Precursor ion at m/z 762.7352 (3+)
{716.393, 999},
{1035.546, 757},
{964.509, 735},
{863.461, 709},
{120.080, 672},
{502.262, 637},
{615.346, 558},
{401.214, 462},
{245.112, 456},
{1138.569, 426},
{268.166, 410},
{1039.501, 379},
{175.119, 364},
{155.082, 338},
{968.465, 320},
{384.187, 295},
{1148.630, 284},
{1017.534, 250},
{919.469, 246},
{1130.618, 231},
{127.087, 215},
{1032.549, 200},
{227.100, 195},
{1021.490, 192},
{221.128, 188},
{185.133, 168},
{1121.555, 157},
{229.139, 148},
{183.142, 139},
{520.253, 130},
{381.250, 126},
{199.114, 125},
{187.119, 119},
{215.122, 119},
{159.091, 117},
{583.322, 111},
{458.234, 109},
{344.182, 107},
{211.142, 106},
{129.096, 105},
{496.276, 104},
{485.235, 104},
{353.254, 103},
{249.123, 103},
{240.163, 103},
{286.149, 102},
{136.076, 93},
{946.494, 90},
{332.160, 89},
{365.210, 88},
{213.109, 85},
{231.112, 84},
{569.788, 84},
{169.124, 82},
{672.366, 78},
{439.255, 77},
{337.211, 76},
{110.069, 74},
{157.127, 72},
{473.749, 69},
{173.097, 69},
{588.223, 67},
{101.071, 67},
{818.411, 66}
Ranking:
  GPLLDNGSVDAVIATFTITPER, 99%
Elemental formula: C101H164N26O34
Calculated monoisotopic mass: 2285.1903 Da
Share of listed intensity explained: 74%
Backbone bonds with an ion: 15 of 21
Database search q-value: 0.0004
From protein: Major cell-binding factor (peb1A, Q0P9X8)
Residues: 94-115
Assignments: 175.119 -> y1, 401.214 -> y3, 502.262 -> y4, 615.346 -> y5, 716.393 -> y6, 863.461 -> y7, 964.509 -> y8, 1035.546 -> y9, 1148.630 -> y10, 155.082 -> b2, 268.166 -> b3, 381.250 -> b4, 496.276 -> b5, 968.465 -> b10, 1039.501 -> b11, 1138.569 -> b12, 286.149 -> y2-H2O, 384.187 -> y3-NH3, 485.235 -> y4-NH3, 946.494 -> y8-H2O, 473.749 -> y8-H2O++, 1017.534 -> y9-H2O, 1130.618 -> y10-H2O, 1021.490 -> b11-H2O, 1121.555 -> b12-NH3, 127.087 -> a2, 353.254 -> a4, 221.128 -> internal TF-CO, 227.100 -> internal PE, 231.112 -> internal TF-H2O, 249.123 -> internal TF, 439.255 -> internal PLLD, 120.080 -> Imm-F

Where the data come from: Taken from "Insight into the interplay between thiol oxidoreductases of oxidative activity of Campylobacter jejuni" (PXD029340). This one is from Campylobacter jejuni subsp. jejuni 81116. Recorded for this sample: strain: 81116; genome: CP000814; material: cells; extract: periplasmic proteins (osmotic shock, TCA precipitation); medium: BHI with 5% fetal bovine serum; time: 16-18 h; setting: microaerobic, 37 °C. Digestion was done with trypsin. Tandem mass spectra were obtained on Q Exactive.